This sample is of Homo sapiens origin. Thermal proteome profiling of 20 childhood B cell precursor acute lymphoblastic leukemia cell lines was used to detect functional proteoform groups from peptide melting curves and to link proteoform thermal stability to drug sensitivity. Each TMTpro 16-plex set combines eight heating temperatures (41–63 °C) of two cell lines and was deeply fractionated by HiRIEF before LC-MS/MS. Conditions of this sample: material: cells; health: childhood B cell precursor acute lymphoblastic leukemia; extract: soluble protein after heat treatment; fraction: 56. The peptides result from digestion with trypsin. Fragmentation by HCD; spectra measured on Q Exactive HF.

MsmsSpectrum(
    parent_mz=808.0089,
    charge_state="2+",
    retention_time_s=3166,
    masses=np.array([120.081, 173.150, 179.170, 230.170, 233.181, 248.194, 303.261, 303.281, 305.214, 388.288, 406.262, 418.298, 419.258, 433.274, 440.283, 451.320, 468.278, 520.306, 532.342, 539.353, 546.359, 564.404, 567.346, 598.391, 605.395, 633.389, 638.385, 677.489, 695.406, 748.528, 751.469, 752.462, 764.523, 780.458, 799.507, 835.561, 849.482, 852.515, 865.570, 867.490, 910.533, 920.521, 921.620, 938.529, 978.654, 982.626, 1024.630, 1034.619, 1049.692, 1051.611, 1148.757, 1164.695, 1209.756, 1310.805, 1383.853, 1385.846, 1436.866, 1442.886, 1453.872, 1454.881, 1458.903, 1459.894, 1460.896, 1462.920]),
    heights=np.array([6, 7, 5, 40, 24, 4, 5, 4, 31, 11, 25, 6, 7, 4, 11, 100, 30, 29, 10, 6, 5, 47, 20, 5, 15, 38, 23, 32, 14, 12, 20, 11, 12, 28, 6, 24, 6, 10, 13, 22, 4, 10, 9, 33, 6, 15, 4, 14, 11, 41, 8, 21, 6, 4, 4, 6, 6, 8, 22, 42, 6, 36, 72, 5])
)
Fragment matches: 451.320 = y1; 564.404 = y2; 677.489 = y3; 748.528 = y4; 835.561 = y5; 982.626 = y6; 1209.756 = y8; 406.262 = b1; 520.306 = b2; 633.389 = b3; 780.458 = b4; 867.490 = b5; 938.529 = b6; 1051.611 = b7; 1164.695 = b8; 539.353 = y7-H2O^2+; 849.482 = b5-H2O; 920.521 = b6-H2O; 605.395 = a3; 752.462 = a4; 910.533 = a6; 120.081 = imm(F); 305.214 = whole tag
Matches:
* [TMTpro]-TNLFSALIK[TMTpro] (prob. 99%)
Chemical formula: C63[13C]14H129N13[15N]4O19 | Calculated mass: 1614.0002 Da | Error: +1.9 ppm | Backbone bonds with an ion: 8 of 8 | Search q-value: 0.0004 | Species: Homo sapiens | Measured neutral mass: 1614.003 Da
Likely interfering peptide: [TMTpro]-YVALTSLLK[TMTpro] (2+), giving 567.346 = b2; 638.385 = b3; 751.469 = b4; 764.523 = y4; 852.515 = b5; 865.570 = y5; 978.654 = y6; 1049.692 = y7; 1148.757 = y8